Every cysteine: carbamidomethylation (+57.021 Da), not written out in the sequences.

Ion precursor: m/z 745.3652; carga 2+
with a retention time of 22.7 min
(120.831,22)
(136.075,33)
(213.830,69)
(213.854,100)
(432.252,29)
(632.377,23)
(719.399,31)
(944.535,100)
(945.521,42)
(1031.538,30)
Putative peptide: SAGDQSPQSTVLSGR
ID confidence: good, 90%
Alternative assignments: none
PTMs: none
Elemental formula: C59H100N20O25
Calculated mass: 1488.7168 Da
Precursor mass error: -0.7 ppm
Explained intensity: 24%
Organism: Mycobacterium tuberculosis
Order not shown by the fragments: S1-Q5, S6-Q8, T10-V11, L12-R15
Annotated peaks: 432.25 y4 | 632.38 y6 | 719.40 y7 | 1031.54 y10

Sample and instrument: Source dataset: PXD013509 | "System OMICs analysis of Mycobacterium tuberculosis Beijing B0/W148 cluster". Derived from Mycobacterium tuberculosis. Conditions of this sample: material: cells; medium: Middlebrook 7H9 with OADC; extract: whole-cell lysate, in-gel trypsin digest. Proteins were proteolysed with trypsin. The measurements were made on Q Exactive.